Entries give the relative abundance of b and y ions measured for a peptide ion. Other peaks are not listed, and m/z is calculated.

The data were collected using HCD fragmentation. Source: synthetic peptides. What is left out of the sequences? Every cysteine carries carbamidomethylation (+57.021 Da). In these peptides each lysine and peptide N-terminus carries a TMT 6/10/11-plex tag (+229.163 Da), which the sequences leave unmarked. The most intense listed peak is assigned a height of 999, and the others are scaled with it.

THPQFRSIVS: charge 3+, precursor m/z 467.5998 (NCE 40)
mz 106.0499 intensity 150 "y1+"
mz 205.1183 intensity 60 "y2+"
mz 234.6420 intensity 90 "b2++"
mz 331.2179 intensity 999 "b1+"
mz 347.1977 intensity 130 "b4++"
mz 420.7319 intensity 40 "b5++"
mz 468.2768 intensity 979 "b2+"
mz 498.7825 intensity 340 "b6++"
mz 542.2985 intensity 290 "b7++"
mz 561.3355 intensity 50 "y5+"
mz 598.8405 intensity 90 "b8++"
mz 693.3881 intensity 30 "b4+"
mz 708.4039 intensity 220 "y6+"
mz 836.4625 intensity 210 "y7+"
mz 840.4565 intensity 20 "b5+"
mz 933.5153 intensity 120 "y8+"

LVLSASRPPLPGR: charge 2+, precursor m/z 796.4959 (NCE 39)
mz 175.1190 intensity 470 "y1+"
mz 329.1932 intensity 220 "y3+"
mz 343.2543 intensity 999 "b1+"
mz 442.3227 intensity 669 "b2+"
mz 478.8082 intensity 80 "b7++"
mz 539.3300 intensity 50 "y5+"
mz 555.4067 intensity 290 "b3+"
mz 632.4030 intensity 60 "b10++"
mz 636.3828 intensity 579 "y6+"
mz 642.4388 intensity 200 "b4+"
mz 709.4401 intensity 50 "b12++"
mz 713.4759 intensity 150 "b5+"
mz 800.5079 intensity 80 "b6+"
mz 956.6090 intensity 100 "b7+"
mz 1037.5851 intensity 70 "y10+"
mz 1150.6691 intensity 50 "y11+"

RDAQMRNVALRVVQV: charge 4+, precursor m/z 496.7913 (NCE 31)
mz 118.0863 intensity 400 "y1+"
mz 193.6393 intensity 100 "b1++"
mz 246.1448 intensity 50 "y2+"
mz 251.1528 intensity 599 "b2++"
mz 329.8500 intensity 250 "b6+++"
mz 367.8643 intensity 350 "b7+++"
mz 416.2209 intensity 100 "b5++"
mz 424.5662 intensity 200 "b9+++"
mz 462.2609 intensity 100 "b10+++"
mz 494.2714 intensity 100 "b6++"
mz 514.2946 intensity 200 "b11+++"
mz 572.3354 intensity 100 "b3+"
mz 580.3402 intensity 599 "b13+++"
mz 623.0264 intensity 999 "b14+++"
mz 642.8821 intensity 50 "y11++"
mz 713.4669 intensity 50 "y6+"
mz 742.4299 intensity 350 "y13++"
mz 784.5040 intensity 50 "y7+"
mz 883.5724 intensity 50 "y8+"
mz 997.6153 intensity 50 "y9+"

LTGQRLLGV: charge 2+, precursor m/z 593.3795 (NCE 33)
mz 118.0863 intensity 60 "y1+"
mz 175.1077 intensity 340 "y2+"
mz 288.1918 intensity 190 "y3+"
mz 343.2543 intensity 959 "b1+"
mz 393.2452 intensity 999 "b5++"
mz 401.2758 intensity 40 "y4+"
mz 444.3019 intensity 380 "b2+"
mz 449.7872 intensity 330 "b6++"
mz 501.3234 intensity 120 "b3+"
mz 506.3293 intensity 659 "b7++"
mz 534.8400 intensity 440 "b8++"
mz 629.3820 intensity 150 "b4+"
mz 742.4570 intensity 190 "y7+"
mz 843.5047 intensity 639 "y8+"

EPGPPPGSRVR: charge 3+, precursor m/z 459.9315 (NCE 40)
mz 175.1190 intensity 130 "y1+"
mz 274.1874 intensity 20 "y2+"
mz 336.2010 intensity 30 "y6++"
mz 359.2128 intensity 320 "b1+"
mz 384.7274 intensity 80 "y7++"
mz 433.2538 intensity 60 "y8++"
mz 456.2656 intensity 50 "b2+"
mz 461.7645 intensity 60 "y9++"
mz 510.2909 intensity 170 "y10++"
mz 513.2870 intensity 999 "b3+"
mz 552.8036 intensity 10 "b9++"
mz 574.3420 intensity 30 "y5+"
mz 610.3398 intensity 10 "b4+"
mz 671.3947 intensity 190 "y6+"
mz 768.4475 intensity 130 "y7+"
mz 865.5002 intensity 10 "y8+"
mz 922.5217 intensity 20 "y9+"

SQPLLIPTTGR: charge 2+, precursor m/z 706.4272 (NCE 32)
mz 175.1190 intensity 150 "y1+"
mz 232.1404 intensity 40 "y2+"
mz 317.2022 intensity 380 "b1+"
mz 333.1881 intensity 40 "y3+"
mz 434.2358 intensity 10 "y4+"
mz 445.2608 intensity 719 "b2+"
mz 531.2885 intensity 500 "y5+"
mz 542.3136 intensity 30 "b3+"
mz 644.3726 intensity 170 "y6+"
mz 655.3976 intensity 280 "b4+"
mz 757.4567 intensity 120 "y7+"
mz 768.4817 intensity 629 "b5+"
mz 870.5407 intensity 80 "y8+"
mz 881.5658 intensity 639 "b6+"
mz 967.5935 intensity 999 "y9+"
mz 1095.6521 intensity 200 "y10+"

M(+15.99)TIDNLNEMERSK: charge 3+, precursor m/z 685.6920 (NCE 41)
mz 310.2081 intensity 220 "y3++"
mz 374.7294 intensity 40 "y4++"
mz 376.2757 intensity 360 "y1+"
mz 377.2056 intensity 80 "b1+"
mz 440.2496 intensity 250 "y5++"
mz 463.3078 intensity 579 "y2+"
mz 478.2533 intensity 70 "b2+"
mz 504.7709 intensity 80 "y6++"
mz 561.7924 intensity 50 "y7++"
mz 591.3373 intensity 60 "b3+"
mz 618.3344 intensity 100 "y8++"
mz 619.4089 intensity 80 "y3+"
mz 675.3559 intensity 989 "y9++"
mz 706.3643 intensity 120 "b4+"
mz 732.8693 intensity 150 "y10++"
mz 748.4515 intensity 50 "y4+"
mz 789.4114 intensity 999 "y11++"
mz 820.4072 intensity 200 "b5+"
mz 839.9352 intensity 300 "y12++"
mz 879.4919 intensity 100 "y5+"
mz 933.4913 intensity 50 "b6+"
mz 1008.5345 intensity 120 "y6+"
mz 1122.5775 intensity 230 "y7+"
mz 1176.5768 intensity 60 "b8+"
mz 1235.6615 intensity 80 "y8+"
mz 1307.6173 intensity 50 "b9+"
mz 1349.7045 intensity 90 "y9+"
mz 1464.7314 intensity 150 "y10+"
mz 1678.8632 intensity 180 "y12+"

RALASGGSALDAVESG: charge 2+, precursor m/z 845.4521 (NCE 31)
mz 163.0713 intensity 30 "y2+"
mz 292.1139 intensity 30 "y3+"
mz 386.2713 intensity 10 "b1+"
mz 465.2719 intensity 20 "b8++"
mz 500.7905 intensity 80 "b9++"
mz 557.3325 intensity 80 "b10++"
mz 570.3925 intensity 10 "b3+"
mz 614.8460 intensity 999 "b11++"
mz 650.3646 intensity 719 "b12++"
mz 699.8987 intensity 300 "b13++"
mz 764.4200 intensity 340 "b14++"
mz 807.9361 intensity 80 "b15++"
mz 929.5366 intensity 10 "b8+"
mz 1000.5737 intensity 30 "b9+"
mz 1113.6577 intensity 30 "b10+"
mz 1228.6847 intensity 70 "b11+"
mz 1299.7218 intensity 60 "b12+"
mz 1398.7903 intensity 30 "b13+"

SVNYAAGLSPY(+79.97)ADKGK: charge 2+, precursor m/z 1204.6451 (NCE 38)
mz 317.2022 intensity 450 "b1+"
mz 376.2757 intensity 260 "y1+"
mz 416.2707 intensity 430 "b2+"
mz 433.2972 intensity 380 "y2+"
mz 530.3136 intensity 779 "b3+"
mz 693.3769 intensity 699 "b4+"
mz 702.3704 intensity 110 "y8++"
mz 764.4140 intensity 809 "b5+"
mz 787.4232 intensity 50 "y10++"
mz 790.5551 intensity 999 "y3+"
mz 835.4511 intensity 440 "b6+"
mz 892.4726 intensity 639 "b7+"
mz 905.5820 intensity 180 "y4+"
mz 976.6191 intensity 170 "y5+"
mz 988.5002 intensity 50 "b14++"
mz 1005.5566 intensity 430 "b8+"
mz 1017.0109 intensity 40 "b15++"
mz 1092.5887 intensity 350 "b9+"
mz 1316.7015 intensity 340 "y7+"
mz 1403.7336 intensity 200 "y8+"
mz 1573.8391 intensity 100 "y10+"
mz 1618.7352 intensity 80 "b13+"
mz 1644.8762 intensity 90 "y11+"
mz 1715.9133 intensity 60 "y12+"

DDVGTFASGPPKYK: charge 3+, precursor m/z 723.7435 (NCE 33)
mz 345.1971 intensity 310 "b1+"
mz 376.2757 intensity 350 "y1+"
mz 448.8021 intensity 20 "y3++"
mz 460.2241 intensity 999 "b2+"
mz 497.3285 intensity 120 "y4++"
mz 539.3391 intensity 240 "y2+"
mz 545.8549 intensity 669 "y5++"
mz 559.2925 intensity 230 "b3+"
mz 574.3656 intensity 350 "y6++"
mz 616.3140 intensity 190 "b4+"
mz 617.8817 intensity 230 "y7++"
mz 653.4002 intensity 140 "y8++"
mz 717.3616 intensity 360 "b5+"
mz 726.9344 intensity 100 "y9++"
mz 777.4583 intensity 50 "y10++"
mz 805.9689 intensity 140 "y11++"
mz 815.9457 intensity 90 "b12++"
mz 855.5032 intensity 90 "y12++"
mz 864.4301 intensity 180 "b6+"
mz 896.5970 intensity 50 "y3+"
mz 913.0167 intensity 30 "y13++"
mz 993.6497 intensity 210 "y4+"
mz 1022.4992 intensity 100 "b8+"
mz 1079.5206 intensity 160 "b9+"
mz 1090.7025 intensity 110 "y5+"
mz 1147.7240 intensity 90 "y6+"
mz 1234.7560 intensity 80 "y7+"
mz 1305.7931 intensity 40 "y8+"
mz 1452.8615 intensity 20 "y9+"
mz 1610.9307 intensity 10 "y11+"

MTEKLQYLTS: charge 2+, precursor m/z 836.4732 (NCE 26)
mz 207.0975 intensity 30 "y2+"
mz 361.2107 intensity 70 "b1+"
mz 462.2584 intensity 20 "b2+"
mz 483.2449 intensity 10 "y4+"
mz 531.3251 intensity 90 "b5++"
mz 591.3010 intensity 70 "b3+"
mz 595.3544 intensity 430 "b6++"
mz 611.3035 intensity 10 "y5+"
mz 676.8860 intensity 679 "b7++"
mz 733.4281 intensity 999 "b8++"
mz 783.9519 intensity 739 "b9++"
mz 948.5588 intensity 30 "b4+"
mz 1061.6429 intensity 50 "b5+"
mz 1081.6455 intensity 30 "y7+"
mz 1189.7015 intensity 50 "b6+"
mz 1210.6881 intensity 20 "y8+"
mz 1311.7357 intensity 70 "y9+"
mz 1352.7648 intensity 20 "b7+"

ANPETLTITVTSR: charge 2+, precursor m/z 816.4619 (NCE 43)
mz 175.1190 intensity 470 "y1+"
mz 262.1510 intensity 140 "y2+"
mz 301.2073 intensity 999 "b1+"
mz 363.1987 intensity 160 "y3+"
mz 415.2502 intensity 929 "b2+"
mz 462.2671 intensity 120 "y4+"
mz 512.3030 intensity 100 "b3+"
mz 563.3148 intensity 150 "y5+"
mz 641.3456 intensity 330 "b4+"
mz 676.3988 intensity 100 "y6+"
mz 742.3933 intensity 420 "b5+"
mz 777.4465 intensity 150 "y7+"
mz 855.4774 intensity 240 "b6+"
mz 890.5306 intensity 100 "y8+"
mz 956.5250 intensity 220 "b7+"
mz 991.5782 intensity 210 "y9+"
mz 1069.6091 intensity 30 "b8+"
mz 1120.6208 intensity 50 "y10+"
mz 1170.6567 intensity 20 "b9+"
mz 1217.6736 intensity 340 "y11+"
mz 1331.7166 intensity 80 "y12+"

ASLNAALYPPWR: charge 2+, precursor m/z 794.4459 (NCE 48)
mz 175.1190 intensity 649 "y1+"
mz 301.2073 intensity 659 "b1+"
mz 361.1983 intensity 80 "y2+"
mz 388.2393 intensity 719 "b2+"
mz 416.2292 intensity 30 "y6++"
mz 458.2510 intensity 200 "y3+"
mz 501.3234 intensity 340 "b3+"
mz 555.3038 intensity 549 "y4+"
mz 615.3663 intensity 939 "b4+"
mz 686.4034 intensity 999 "b5+"
mz 718.3671 intensity 80 "y5+"
mz 757.4406 intensity 859 "b6+"
mz 831.4512 intensity 50 "y6+"
mz 870.5247 intensity 210 "b7+"
mz 902.4883 intensity 30 "y7+"
mz 973.5254 intensity 50 "y8+"
mz 1033.5880 intensity 30 "b8+"
mz 1087.5684 intensity 20 "y9+"
mz 1200.6523 intensity 20 "y10+"
mz 1287.6844 intensity 30 "y11+"